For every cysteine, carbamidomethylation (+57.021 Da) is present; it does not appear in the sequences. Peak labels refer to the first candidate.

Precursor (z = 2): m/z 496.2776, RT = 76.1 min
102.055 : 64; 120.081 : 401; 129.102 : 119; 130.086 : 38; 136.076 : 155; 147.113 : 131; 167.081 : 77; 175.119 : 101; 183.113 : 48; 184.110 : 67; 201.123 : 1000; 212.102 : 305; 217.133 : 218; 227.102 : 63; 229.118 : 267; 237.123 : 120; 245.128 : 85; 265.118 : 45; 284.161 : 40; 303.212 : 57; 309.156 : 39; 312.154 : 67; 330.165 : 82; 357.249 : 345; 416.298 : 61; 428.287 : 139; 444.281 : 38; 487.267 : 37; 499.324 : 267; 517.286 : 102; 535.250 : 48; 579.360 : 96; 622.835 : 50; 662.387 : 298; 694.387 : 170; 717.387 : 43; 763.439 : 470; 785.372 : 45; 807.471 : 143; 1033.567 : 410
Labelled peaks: 129.102 y1-H2O | 130.086 y1-NH3 | 136.076 Y immonium | 147.113 y1 | 201.123 a2 | 229.118 b2 | 237.123 int TY-CO | 265.118 int TY | 312.154 b3-H2O | 330.165 b3 | 357.249 y3 | 428.287 y4 | 487.267 p-H2O++ | 499.324 y5 | 662.387 y6 | 763.439 y7
Leading candidate: DLTYAAPLK (99%)
PTMs: none
Intensity explained: 56%
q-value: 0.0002
Residues whose order the peaks leave open: D1-L2, P7-L8
Further peaks fit a co-eluting peptide: FPPNPEIDYIKR (3+, m/z 496.93): 175.119 y1 | 245.128 b2 | 303.212 y2 | 416.298 y3 | 579.360 y4 | 694.387 y5 | 807.471 y6 | 1033.567 y8

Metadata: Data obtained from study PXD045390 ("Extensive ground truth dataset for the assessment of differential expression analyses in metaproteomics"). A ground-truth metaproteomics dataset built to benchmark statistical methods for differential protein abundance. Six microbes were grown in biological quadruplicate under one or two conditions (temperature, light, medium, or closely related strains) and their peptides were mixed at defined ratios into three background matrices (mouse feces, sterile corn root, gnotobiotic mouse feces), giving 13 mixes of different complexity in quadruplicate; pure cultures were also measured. enzyme=trypsin. Run on Orbitrap Exploris 480, fragmented with HCD.